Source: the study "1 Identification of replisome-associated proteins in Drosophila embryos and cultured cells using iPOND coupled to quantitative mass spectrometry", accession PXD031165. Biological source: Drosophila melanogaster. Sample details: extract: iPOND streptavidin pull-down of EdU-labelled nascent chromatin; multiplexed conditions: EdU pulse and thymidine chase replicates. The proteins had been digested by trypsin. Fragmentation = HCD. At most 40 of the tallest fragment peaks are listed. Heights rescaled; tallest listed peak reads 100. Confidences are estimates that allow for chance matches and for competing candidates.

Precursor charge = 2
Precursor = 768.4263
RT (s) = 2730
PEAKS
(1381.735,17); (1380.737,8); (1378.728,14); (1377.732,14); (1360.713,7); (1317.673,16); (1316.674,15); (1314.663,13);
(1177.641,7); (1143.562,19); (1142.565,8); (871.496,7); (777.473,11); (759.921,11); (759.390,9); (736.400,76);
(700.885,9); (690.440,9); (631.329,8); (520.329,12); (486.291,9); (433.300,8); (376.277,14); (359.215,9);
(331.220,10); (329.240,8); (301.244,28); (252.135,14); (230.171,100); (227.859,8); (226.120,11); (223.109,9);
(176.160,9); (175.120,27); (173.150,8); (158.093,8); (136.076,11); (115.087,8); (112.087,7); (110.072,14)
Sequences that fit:
#1 (tmt)-ETNGQSGLSGK(tmt): very high, 99%
Mods: a TMT 6/10/11-plex tag on the N-terminus and a TMT 6/10/11-plex tag on K11 | Precursor mass error: +1.5 ppm | Backbone bonds with an ion: 7 of 10 | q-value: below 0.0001 | Protein match: Lateral signaling target protein 2 homolog (Dmel\CG3632, Q7YU03) | Taxon: Drosophila melanogaster | Measured neutral mass: 1534.838 Da
Interpreted peaks:
230.171	whole tag
1143.562	b10-NH3
376.277	y1
520.329	y3
759.921	parent-NH3^2+
777.473	y6
331.220	a1
759.390	b5
359.215	b1
690.440	y5
631.329	b4
433.300	y2
1142.565	b10-H2O
1177.641	y10